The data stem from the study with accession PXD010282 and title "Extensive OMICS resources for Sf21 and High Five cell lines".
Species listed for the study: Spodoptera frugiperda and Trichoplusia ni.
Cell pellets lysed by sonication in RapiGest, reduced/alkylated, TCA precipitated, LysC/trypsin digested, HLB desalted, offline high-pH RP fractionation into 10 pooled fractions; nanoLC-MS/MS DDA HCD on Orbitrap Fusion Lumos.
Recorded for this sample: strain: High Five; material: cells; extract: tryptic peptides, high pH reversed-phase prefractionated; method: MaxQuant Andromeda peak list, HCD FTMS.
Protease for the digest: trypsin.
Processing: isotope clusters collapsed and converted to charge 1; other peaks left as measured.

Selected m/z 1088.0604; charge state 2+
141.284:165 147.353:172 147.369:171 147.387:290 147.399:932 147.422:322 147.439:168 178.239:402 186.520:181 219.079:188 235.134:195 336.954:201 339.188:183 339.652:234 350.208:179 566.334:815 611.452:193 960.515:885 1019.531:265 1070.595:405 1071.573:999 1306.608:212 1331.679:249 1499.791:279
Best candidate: SMVISASPAPQSPAPSTPPPQK - tentative, 60%
Precursor neutral mass: 2174.106 Da
Fragment annotation: 219.079: b2; 566.334: y5; 1331.679: y13; 1499.791: y15